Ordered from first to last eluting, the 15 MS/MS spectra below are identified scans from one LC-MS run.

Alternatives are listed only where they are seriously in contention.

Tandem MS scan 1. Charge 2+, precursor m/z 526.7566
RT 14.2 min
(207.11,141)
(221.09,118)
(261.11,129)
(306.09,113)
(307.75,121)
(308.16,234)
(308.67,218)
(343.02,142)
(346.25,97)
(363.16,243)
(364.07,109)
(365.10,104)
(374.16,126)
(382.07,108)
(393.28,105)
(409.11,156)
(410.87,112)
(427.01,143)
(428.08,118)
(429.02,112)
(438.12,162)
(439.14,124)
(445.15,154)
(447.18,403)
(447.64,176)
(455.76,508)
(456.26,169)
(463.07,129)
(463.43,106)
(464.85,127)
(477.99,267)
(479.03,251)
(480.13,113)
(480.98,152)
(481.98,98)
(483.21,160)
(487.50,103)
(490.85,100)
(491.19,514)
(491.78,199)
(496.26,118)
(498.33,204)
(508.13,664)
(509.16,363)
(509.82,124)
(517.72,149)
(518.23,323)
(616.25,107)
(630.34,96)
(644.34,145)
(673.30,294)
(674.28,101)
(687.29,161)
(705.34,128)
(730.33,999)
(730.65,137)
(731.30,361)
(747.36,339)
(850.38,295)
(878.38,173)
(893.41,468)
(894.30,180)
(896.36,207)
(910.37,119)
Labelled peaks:
- 306.09: b3 or y2
- 363.16: y3 or b4
- 374.16: y8 2+ or b9 2+
- 455.76: y9 2+
- 491.19: y10 2+
- 518.23: prec-H2O 2+
- 616.25: y6-NH3
- 673.30: b8-NH3 or y7-NH3
- 730.33: b9-NH3 or y8-NH3
- 747.36: y8
- 878.38: b10
- 893.41: y9-NH3
- 894.30: y9-NH3 isotope
- 910.37: y9
Best hit: AAYGGGGRGMR
Estimated confidence: 0.99

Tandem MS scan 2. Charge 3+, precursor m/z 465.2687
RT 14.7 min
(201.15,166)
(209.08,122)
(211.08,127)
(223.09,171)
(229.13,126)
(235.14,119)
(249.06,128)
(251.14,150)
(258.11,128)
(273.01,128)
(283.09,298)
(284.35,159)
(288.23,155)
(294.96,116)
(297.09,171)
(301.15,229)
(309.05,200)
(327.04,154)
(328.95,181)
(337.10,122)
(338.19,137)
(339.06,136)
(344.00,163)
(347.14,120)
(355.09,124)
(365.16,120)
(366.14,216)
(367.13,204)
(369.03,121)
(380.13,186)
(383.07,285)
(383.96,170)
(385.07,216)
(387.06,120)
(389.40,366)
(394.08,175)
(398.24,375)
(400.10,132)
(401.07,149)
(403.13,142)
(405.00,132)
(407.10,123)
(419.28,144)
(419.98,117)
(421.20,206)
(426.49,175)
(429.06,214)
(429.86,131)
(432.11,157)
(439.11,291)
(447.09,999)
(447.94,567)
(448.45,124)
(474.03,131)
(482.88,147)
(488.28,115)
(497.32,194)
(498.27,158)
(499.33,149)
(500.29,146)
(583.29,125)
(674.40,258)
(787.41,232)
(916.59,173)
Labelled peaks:
- 211.08: b2-H2O
- 229.13: b2
- 309.05: y6 2+
- 366.14: b3
- 389.40: b7 2+ or y11 3+
- 583.29: y11 2+
- 674.40: y7
- 787.41: y8
Best hit: VEHIKLGGGEKAR
Estimated confidence: 0.90

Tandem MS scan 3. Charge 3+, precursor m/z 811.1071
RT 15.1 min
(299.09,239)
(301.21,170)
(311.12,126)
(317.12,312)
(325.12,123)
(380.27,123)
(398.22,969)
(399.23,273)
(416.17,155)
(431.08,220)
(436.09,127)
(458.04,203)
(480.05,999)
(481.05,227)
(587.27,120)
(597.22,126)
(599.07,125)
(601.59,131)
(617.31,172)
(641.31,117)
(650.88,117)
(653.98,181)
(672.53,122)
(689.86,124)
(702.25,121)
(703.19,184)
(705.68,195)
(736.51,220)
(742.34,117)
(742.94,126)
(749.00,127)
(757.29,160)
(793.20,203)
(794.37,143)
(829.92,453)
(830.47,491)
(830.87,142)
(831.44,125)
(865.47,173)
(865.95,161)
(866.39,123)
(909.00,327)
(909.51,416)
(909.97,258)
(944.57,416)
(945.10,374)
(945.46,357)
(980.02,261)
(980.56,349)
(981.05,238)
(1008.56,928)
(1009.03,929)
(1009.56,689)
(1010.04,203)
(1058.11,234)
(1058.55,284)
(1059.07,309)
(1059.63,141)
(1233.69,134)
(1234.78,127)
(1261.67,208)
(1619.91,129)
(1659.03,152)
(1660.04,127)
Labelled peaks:
- 299.09: b3-H2O
- 301.21: y3
- 317.12: b3
- 380.27: y4-H2O
- 398.22: y4
- 416.17: b4
- 587.27: a7
- 597.22: b7-H2O
- 617.31: y13 2+
- 653.98: y21 3+
- 702.25: b8
- 830.47: y17 2+
- 865.47: y18 2+
- 909.00: y19 2+
- 944.57: y20 2+
- 980.02: y21 2+
- 1009.03: y22 2+
- 1058.55: y23 2+
- 1233.69: y13
- 1234.78: y13 isotope
- 1659.03: y17
- 1660.04: y17 isotope
Best hit: TSQVGAASAPAKESPRKGAAPAPPGK
Estimated confidence: 0.90

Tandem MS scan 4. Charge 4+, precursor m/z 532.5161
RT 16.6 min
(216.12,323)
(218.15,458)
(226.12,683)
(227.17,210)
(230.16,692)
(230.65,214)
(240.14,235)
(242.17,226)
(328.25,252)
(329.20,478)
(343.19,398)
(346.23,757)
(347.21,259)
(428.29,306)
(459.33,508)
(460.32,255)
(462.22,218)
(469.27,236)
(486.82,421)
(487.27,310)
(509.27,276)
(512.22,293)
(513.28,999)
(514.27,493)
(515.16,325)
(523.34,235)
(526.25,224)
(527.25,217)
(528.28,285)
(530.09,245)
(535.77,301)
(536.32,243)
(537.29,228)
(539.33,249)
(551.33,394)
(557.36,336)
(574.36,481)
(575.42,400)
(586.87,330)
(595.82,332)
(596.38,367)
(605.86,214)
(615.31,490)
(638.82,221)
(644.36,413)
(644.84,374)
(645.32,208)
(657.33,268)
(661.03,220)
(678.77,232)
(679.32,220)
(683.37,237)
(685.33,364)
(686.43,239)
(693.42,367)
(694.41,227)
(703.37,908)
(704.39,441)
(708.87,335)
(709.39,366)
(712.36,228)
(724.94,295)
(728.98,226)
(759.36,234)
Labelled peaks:
- 242.17: a2
- 459.33: y3
- 513.28: b4
- 528.28: prec-H2O 4+
- 539.33: y4-NH3 or y14 3+
- 551.33: y9 2+
- 586.87: y10 2+
- 644.36: y11 2+
- 657.33: y5
- 708.87: y12 2+
- 759.36: y13 2+
Best hit: RIQDPTEDAEAEDTPRKR
Estimated confidence: 0.99

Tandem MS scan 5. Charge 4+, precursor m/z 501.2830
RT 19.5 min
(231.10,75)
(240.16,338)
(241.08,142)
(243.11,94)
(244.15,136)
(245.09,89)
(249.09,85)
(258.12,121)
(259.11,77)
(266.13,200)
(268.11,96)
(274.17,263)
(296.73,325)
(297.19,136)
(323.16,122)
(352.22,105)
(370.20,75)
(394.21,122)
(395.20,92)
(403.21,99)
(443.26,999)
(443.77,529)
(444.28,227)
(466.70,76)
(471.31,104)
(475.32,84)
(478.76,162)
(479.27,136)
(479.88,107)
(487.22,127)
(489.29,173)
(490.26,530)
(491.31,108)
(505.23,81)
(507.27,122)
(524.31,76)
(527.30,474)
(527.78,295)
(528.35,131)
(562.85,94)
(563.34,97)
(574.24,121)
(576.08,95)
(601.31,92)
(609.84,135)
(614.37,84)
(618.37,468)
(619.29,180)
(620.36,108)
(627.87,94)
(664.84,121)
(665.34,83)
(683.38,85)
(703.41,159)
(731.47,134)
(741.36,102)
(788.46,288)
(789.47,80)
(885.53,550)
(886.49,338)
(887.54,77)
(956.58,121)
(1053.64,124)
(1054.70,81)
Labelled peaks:
- 249.09: b2-NH3
- 266.13: b2
- 274.17: y2
- 394.21: b3
- 403.21: y3
- 443.26: y8 2+
- 475.32: b8 2+
- 478.76: y9 2+
- 489.29: b4-H2O
- 490.26: y4
- 491.31: y4 isotope
- 507.27: b4
- 527.30: y10 2+
- 562.85: y11 2+
- 601.31: y5-NH3
- 618.37: y5
- 619.29: y5 isotope
- 731.47: y6
- 788.46: y7
- 789.47: y7 isotope
- 885.53: y8
- 886.49: y8 isotope
- 956.58: y9
- 1053.64: y10
- 1054.70: y10 isotope
Best hit: HQKIIEEAPAPGIKSEVR
Estimated confidence: 0.99

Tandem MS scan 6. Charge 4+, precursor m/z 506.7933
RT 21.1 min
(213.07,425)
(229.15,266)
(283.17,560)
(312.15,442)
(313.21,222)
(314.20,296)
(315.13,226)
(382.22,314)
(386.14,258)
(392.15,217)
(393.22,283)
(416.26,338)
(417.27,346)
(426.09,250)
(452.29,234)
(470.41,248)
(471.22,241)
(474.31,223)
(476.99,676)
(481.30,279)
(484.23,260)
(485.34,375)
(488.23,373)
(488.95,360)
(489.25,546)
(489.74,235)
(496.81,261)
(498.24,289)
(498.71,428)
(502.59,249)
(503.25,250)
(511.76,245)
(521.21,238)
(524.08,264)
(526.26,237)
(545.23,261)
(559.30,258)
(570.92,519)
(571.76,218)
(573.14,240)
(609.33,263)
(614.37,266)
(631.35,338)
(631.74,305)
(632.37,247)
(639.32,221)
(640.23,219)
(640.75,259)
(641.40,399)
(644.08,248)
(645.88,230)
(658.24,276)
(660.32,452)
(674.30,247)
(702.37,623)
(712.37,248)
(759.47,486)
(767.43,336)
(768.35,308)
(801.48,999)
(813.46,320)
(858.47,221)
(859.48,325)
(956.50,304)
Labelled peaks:
- 417.27: y4
- 488.23: y5
- 502.59: prec-H2O 4+
- 559.30: y6
- 570.92: y12 2+
- 660.32: y7
- 759.47: y8
- 813.46: b9
- 858.47: y9
Best hit: APSAKGTISAPGKVVTAAAQAK
Estimated confidence: 0.90

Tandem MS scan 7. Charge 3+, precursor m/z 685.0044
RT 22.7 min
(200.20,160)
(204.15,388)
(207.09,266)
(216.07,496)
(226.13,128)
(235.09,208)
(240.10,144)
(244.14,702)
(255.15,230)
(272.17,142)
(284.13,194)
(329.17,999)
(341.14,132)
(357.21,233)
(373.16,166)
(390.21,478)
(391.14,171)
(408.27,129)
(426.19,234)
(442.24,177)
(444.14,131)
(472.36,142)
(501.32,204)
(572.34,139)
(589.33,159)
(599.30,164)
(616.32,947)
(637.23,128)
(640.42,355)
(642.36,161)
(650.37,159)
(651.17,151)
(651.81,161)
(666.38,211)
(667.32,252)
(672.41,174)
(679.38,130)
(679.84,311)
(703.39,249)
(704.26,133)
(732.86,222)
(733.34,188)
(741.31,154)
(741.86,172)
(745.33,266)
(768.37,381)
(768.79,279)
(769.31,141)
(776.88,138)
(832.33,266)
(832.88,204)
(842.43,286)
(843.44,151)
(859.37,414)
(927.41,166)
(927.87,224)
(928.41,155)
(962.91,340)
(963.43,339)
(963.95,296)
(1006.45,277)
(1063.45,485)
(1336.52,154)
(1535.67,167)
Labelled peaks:
- 200.20: b2
- 204.15: y2
- 329.17: b3
- 373.16: y3-NH3
- 390.21: y3
- 391.14: y3 isotope
- 501.32: y4-NH3
- 572.34: b5
- 589.33: y5
- 651.81: b11 2+
- 679.38: prec-H2O 3+
- 741.31: y12 2+
- 768.37: b13 2+
- 832.33: b14 2+
- 927.87: y15 2+
- 962.91: y16 2+
- 1535.67: b13
Best hit: KAEKDSERDELYAQWGK
Estimated confidence: 0.99

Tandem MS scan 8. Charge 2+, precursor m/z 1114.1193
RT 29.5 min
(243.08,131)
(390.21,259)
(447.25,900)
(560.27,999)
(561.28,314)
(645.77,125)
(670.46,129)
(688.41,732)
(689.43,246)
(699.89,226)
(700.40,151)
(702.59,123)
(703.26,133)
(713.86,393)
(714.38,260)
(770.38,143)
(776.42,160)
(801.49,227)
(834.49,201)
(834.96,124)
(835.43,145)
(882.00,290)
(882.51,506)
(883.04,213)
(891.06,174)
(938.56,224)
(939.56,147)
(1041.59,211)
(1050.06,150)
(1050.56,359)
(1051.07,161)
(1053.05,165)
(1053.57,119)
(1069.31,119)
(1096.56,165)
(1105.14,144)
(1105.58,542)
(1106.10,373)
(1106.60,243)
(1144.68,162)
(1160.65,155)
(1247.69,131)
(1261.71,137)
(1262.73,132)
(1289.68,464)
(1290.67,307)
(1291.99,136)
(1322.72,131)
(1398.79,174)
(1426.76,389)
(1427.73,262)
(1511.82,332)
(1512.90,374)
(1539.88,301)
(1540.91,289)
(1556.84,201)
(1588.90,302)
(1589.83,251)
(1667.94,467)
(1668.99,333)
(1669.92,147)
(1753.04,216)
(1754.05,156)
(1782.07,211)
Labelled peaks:
- 390.21: y4
- 447.25: y5
- 560.27: y6
- 561.28: y6 isotope
- 670.46: y7-H2O
- 688.41: y7
- 689.43: y7 isotope
- 713.86: b12 2+
- 776.42: b7
- 801.49: y8
- 834.49: b14 2+
- 891.06: b15 2+
- 938.56: y9
- 939.56: y9 isotope
- 1050.56: y10-NH3
- 1105.58: prec-H2O 2+
- 1106.10: prec-NH3 2+
- 1160.65: b10
- 1261.71: a11
- 1289.68: b11
- 1290.67: b11 isotope
- 1322.72: y12
- 1398.79: a12
- 1426.76: b12
- 1427.73: b12 isotope
- 1539.88: b13
- 1540.91: b13 isotope
- 1588.90: y14
- 1589.83: y14 isotope
- 1667.94: b14
- 1668.99: b14 isotope
- 1753.04: a15
Best hit: ALVNQLHERVEHIKLGGGEK
Estimated confidence: 0.99

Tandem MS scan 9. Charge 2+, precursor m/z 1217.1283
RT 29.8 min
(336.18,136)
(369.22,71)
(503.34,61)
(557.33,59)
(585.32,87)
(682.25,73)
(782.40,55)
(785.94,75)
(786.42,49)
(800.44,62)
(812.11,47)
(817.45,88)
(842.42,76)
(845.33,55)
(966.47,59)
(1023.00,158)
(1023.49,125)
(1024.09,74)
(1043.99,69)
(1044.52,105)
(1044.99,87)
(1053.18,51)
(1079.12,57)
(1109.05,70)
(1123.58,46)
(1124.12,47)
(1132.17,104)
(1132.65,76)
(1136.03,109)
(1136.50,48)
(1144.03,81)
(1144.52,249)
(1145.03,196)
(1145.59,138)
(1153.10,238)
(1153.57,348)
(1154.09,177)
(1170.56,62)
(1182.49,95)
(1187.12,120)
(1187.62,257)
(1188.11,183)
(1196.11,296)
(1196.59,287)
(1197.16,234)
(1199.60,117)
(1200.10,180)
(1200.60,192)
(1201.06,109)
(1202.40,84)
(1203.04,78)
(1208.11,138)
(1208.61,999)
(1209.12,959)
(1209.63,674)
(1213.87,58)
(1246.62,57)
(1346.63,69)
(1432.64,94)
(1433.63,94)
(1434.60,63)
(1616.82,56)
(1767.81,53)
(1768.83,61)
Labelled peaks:
- 369.22: b3
- 503.34: y4
- 557.33: a5
- 585.32: b5
- 800.44: y7-NH3
- 817.45: y7
- 842.42: b7
- 1043.99: b17 2+
- 1144.03: b19 2+
- 1170.56: y10-NH3
- 1187.62: y10
- 1208.61: prec-H2O 2+
- 1246.62: b10
- 1346.63: a11
- 1616.82: b13
Best hit: IVRSEQEFQEQLESARREAK
Estimated confidence: 0.90

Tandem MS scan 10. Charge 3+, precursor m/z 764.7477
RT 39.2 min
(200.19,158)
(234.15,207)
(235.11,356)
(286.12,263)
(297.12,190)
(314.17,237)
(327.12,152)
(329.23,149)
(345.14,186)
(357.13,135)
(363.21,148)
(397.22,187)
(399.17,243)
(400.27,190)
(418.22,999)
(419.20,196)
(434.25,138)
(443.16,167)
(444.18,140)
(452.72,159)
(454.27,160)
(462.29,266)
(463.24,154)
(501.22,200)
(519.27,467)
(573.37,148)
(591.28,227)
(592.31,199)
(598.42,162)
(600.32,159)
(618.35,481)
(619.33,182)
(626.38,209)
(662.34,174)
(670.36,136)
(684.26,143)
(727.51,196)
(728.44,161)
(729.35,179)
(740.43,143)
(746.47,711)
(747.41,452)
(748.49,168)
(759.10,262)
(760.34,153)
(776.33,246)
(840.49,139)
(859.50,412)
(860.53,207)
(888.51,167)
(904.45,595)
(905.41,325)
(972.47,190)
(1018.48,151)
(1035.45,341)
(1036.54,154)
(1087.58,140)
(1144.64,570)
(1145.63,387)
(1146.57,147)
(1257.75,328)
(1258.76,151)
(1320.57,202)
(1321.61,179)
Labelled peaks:
- 200.19: b2
- 234.15: y2
- 345.14: b3-H2O
- 363.21: b3
- 418.22: y4
- 419.20: y4 isotope
- 434.25: a4
- 452.72: b8 2+
- 462.29: b4
- 501.22: y5-H2O
- 519.27: y5
- 591.28: b5
- 600.32: y6-H2O
- 618.35: y6
- 619.33: y6 isotope
- 662.34: b6
- 746.47: y7
- 776.33: b7
- 859.50: y8
- 860.53: y8 isotope
- 904.45: b8
- 905.41: b8 isotope
- 972.47: y9
- 1018.48: b9-NH3
- 1035.45: b9
- 1036.54: b9 isotope
- 1087.58: y10
- 1144.64: y11
- 1145.63: y11 isotope
- 1257.75: y12
- 1258.76: y12 isotope
- 1320.57: b12
- 1321.61: b12 isotope
Best hit: KAYVEANQMLGDLIKVTPSSK
Estimated confidence: 0.99

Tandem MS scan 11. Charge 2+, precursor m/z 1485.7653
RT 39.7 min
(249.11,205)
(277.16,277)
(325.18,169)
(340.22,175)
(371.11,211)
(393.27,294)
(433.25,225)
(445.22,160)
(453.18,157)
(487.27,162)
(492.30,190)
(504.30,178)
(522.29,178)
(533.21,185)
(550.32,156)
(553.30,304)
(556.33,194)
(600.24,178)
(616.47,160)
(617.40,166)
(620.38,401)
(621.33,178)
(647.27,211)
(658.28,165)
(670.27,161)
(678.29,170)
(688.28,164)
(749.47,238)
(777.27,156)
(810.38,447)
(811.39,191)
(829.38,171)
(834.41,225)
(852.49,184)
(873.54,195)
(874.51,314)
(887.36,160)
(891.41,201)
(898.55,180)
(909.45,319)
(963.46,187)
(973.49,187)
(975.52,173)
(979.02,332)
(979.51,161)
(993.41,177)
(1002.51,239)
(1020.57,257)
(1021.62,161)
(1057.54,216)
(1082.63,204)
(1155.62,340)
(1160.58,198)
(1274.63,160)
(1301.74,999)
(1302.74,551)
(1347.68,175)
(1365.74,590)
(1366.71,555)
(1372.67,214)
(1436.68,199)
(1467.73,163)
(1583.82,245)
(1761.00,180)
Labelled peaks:
- 249.11: a2
- 277.16: b2
- 393.27: y3
- 433.25: b4-H2O
- 492.30: y4
- 522.29: a5
- 550.32: b5
- 620.38: y5
- 621.33: y5 isotope
- 749.47: y6
- 834.41: b8-H2O
- 852.49: b8 or y16 2+
- 963.46: b9-H2O
- 1002.51: y9-H2O
- 1020.57: y9
- 1021.62: y9 isotope
- 1082.63: b10
- 1347.68: y26 2+ or y12-H2O
- 1365.74: y12
- 1366.71: y12 isotope
- 1436.68: y13
- 1761.00: y17
Best hit: YLSSVSSQETQGGPLAPM[Oxidation]TGTIEKVFVK
Estimated confidence: 0.90

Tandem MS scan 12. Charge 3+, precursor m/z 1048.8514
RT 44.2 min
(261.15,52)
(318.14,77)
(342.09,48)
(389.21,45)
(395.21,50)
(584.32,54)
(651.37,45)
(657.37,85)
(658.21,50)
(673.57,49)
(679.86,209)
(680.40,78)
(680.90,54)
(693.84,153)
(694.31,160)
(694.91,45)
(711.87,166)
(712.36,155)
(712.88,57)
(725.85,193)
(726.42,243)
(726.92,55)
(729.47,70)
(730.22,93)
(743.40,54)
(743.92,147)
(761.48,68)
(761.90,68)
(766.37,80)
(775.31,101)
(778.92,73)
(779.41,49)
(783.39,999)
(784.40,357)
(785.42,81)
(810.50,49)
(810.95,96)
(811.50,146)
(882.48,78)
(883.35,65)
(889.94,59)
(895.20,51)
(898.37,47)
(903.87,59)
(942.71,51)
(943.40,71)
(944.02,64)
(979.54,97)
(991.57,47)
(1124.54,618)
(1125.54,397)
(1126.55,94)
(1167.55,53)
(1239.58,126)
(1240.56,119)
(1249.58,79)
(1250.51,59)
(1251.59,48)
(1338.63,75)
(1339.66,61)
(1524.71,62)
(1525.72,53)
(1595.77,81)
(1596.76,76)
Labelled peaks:
- 395.21: y3
- 657.37: b11 2+
- 725.85: b12 2+
- 726.42: b7
- 766.37: y6-NH3 or b13-H2O 2+
- 775.31: b13 2+
- 783.39: y6
- 784.40: y6 isotope
- 810.95: b14 2+
- 882.48: b8
- 898.37: y7
- 991.57: a9
- 1124.54: y9
- 1125.54: y9 isotope
- 1239.58: y10
- 1240.56: y10 isotope
- 1338.63: y11
- 1339.66: y11 isotope
- 1524.71: y12
- 1525.72: y12 isotope
- 1595.77: y13
- 1596.76: y13 isotope
Best hit: IGLAEEIRHM[Oxidation]FHVAWVDPEDPYKGYR
Estimated confidence: 0.90

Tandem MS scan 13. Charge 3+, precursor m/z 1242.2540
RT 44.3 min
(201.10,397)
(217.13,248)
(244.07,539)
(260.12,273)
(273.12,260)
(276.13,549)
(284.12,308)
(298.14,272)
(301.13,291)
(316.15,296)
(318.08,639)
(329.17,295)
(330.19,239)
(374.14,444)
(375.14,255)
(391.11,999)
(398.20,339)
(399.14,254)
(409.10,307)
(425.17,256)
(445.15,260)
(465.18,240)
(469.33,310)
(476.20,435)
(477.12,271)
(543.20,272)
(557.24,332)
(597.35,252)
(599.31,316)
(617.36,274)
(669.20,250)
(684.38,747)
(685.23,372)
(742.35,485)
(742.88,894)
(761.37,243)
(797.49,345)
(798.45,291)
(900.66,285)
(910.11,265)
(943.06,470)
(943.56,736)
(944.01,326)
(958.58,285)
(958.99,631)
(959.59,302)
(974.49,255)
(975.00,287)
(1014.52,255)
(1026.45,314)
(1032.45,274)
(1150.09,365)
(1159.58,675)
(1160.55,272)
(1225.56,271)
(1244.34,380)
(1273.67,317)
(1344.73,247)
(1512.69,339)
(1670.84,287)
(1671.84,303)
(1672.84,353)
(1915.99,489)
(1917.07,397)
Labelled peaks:
- 276.13: b2
- 284.12: y2
- 374.14: b3-NH3
- 391.11: b3
- 469.33: y4
- 597.35: y5
- 684.38: y6
- 685.23: y6 isotope
- 797.49: y7
- 1014.52: y18 2+
- 1512.69: y13
- 1670.84: y15
- 1671.84: y15 isotope
Best hit: FQDLSEGSSISQLSFAEDISADEDDQILSQGKHK
Estimated confidence: 0.90

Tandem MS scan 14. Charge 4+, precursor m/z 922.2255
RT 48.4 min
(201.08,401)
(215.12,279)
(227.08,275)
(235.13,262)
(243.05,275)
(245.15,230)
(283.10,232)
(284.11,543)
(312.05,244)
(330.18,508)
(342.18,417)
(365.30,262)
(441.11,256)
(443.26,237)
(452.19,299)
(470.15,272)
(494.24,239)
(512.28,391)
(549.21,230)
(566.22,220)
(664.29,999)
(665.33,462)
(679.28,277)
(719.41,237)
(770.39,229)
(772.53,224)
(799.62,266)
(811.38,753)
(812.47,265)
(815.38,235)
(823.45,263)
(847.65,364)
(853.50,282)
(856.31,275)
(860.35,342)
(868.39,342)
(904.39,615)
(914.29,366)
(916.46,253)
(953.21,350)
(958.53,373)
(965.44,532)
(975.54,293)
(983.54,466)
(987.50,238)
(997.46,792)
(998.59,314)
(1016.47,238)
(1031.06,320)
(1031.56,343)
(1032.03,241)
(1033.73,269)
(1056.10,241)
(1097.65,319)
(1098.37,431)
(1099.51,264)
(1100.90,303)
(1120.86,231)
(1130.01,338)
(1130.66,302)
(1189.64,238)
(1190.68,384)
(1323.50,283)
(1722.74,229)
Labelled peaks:
- 201.08: b2
- 227.08: y4 2+
- 284.11: y5 2+
- 312.05: b3-H2O
- 330.18: b3
- 365.30: y3
- 443.26: b4
- 452.19: y4
- 512.28: b5-H2O or b10 2+
- 549.21: y5-H2O or y9 2+
- 664.29: y6
- 665.33: y6 isotope
- 811.38: y7 or b8
- 853.50: b17-H2O 2+
- 997.46: y8
- 998.59: y8 isotope
Best hit: TVELSIPADPANLDSEAKIIQQAGQVWFPDSAFK
Estimated confidence: 0.90

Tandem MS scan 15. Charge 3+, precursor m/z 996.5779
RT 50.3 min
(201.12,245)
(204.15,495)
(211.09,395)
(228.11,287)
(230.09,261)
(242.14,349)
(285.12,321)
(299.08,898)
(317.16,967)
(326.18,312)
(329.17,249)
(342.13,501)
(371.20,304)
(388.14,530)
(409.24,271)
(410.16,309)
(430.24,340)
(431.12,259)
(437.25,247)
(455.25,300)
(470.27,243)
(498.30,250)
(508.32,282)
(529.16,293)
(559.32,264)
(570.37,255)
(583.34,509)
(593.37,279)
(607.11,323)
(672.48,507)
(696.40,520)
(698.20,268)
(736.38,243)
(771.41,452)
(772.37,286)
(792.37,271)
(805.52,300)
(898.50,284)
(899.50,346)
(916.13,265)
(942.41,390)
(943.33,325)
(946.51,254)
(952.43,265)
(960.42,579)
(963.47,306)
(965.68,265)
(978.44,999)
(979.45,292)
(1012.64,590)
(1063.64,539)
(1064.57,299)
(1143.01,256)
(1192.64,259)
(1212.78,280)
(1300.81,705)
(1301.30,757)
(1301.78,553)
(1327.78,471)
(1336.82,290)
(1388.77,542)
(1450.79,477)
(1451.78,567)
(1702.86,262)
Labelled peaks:
- 204.15: y2
- 299.08: b3-H2O or y3-H2O
- 317.16: y3 or b3
- 388.14: b4
- 430.24: y4
- 559.32: y5
- 570.37: y16 3+ or a6
- 607.11: y11 2+
- 672.48: y6
- 771.41: y7
- 772.37: y7 isotope
- 898.50: y17 2+
- 899.50: y8
- 1012.64: y9
- 1192.64: b11
- 1212.78: y11
- 1300.81: y24 2+
- 1327.78: y12
- 1450.79: y27 2+ or b14
Best hit: STQAPLIIRPDSGNPLDTVLKVLEILGK
Estimated confidence: 0.99

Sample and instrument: Taxon: Homo sapiens. Sample conditions: strain: HEK293A; material: cells; genotype: co-transfected NTD-RRP1B and CTD-PP1g split TurboID; treatment: biotin labeling; time: 4 h biotin labeling; extract: streptavidin affinity purification, on-bead digestion. The peptides result from digestion with trypsin. Setup: LTQ Orbitrap, HCD. Fragments were measured at unit resolution, so match them within 0.5 m/z.